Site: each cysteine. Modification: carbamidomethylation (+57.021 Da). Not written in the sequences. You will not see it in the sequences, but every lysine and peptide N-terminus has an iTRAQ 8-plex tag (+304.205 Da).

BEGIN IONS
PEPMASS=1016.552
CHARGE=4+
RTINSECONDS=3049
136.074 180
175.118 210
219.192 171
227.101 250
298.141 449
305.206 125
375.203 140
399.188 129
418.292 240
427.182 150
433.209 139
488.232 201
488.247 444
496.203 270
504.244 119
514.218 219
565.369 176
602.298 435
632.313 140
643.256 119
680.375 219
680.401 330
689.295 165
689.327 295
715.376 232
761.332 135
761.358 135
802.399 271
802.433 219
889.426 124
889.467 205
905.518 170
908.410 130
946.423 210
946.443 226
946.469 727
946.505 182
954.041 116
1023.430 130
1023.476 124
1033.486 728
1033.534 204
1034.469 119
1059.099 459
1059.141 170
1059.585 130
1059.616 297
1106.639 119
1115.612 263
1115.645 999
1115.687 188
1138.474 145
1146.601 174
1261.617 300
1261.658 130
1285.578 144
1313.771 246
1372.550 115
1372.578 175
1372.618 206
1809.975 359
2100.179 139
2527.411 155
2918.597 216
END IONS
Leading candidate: IFNGSGKPIDNGPPILPEAYLDISGSSINPSER
Match probability: 90%
Other candidates: none found
Intensity explained: 31%; Bond coverage: 11 of 32; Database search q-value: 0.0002; Neutral mass: 4062.179 Da; Residues the ladder does not order: N3-L21, D22-I23, P30-E32
Peak assignments:
136.074  imm Y
175.118  y1
298.141  int(PEA)
418.292  b1
488.247  y4
565.369  b2
602.298  y5
715.376  y6
802.399  y7
889.426  y8
946.469  y9
1033.486  y10
1106.639  b16-17^2
1261.617  y12

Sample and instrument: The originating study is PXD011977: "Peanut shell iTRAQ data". Sample: Arachis hypogaea. Sample details: run type: fraction series; material: shell; extract: high-pH reversed-phase peptide fraction; itraq channels: mixed treatment conditions. The digestion used trypsin. The experiment used TripleTOF 5600 as its mass spectrometer.